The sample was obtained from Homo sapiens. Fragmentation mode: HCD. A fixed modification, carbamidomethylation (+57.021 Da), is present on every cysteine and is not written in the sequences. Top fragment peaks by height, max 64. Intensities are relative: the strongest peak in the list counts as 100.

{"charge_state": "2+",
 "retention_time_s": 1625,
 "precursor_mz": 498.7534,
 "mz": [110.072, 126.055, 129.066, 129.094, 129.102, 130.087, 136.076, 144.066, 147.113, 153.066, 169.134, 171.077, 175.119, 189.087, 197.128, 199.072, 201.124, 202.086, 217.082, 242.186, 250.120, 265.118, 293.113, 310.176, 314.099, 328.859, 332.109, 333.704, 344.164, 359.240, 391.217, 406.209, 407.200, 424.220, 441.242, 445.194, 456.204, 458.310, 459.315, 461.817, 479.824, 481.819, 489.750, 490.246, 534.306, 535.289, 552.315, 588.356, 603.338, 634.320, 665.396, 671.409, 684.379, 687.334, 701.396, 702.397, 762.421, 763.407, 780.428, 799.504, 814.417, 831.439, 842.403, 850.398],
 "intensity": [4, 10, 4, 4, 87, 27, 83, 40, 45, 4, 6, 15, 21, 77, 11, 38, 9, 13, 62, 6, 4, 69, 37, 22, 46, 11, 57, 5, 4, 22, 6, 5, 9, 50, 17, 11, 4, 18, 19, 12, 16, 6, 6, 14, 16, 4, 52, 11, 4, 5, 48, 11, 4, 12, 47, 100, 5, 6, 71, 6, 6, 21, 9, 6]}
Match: DTDLKNYK, firm, 99%
Elemental formula: C43H69N11O16
Calculated monoisotopic mass: 995.4924 Da
Cleavages seen: 7 of 7
Protein match: COP9 signalosome complex subunit 1 (GPS1, Q13098)
Protein positions: 146-153
Organism: Homo sapiens
Measured neutral mass: 995.492 Da
Fragment ions: 129.102 (y1-H2O), 130.087 (y1-NH3), 136.076 (immonium Y), 147.113 (y1), 189.087 (a2), 199.072 (b2-H2O), 217.082 (b2), 242.186 (int(LK)), 310.176 (y2), 314.099 (b3-H2O), 332.109 (b3), 406.209 (y3-H2O), 424.220 (y3), 441.242 (y7++), 445.194 (b4), 489.750 (p-H2O++), 490.246 (p-NH3++), 534.306 (y4-H2O), 535.289 (y4-NH3), 552.315 (y4), 665.396 (y5), 687.334 (b6), 762.421 (y6-H2O), 763.407 (y6-NH3), 780.428 (y6), 850.398 (b7)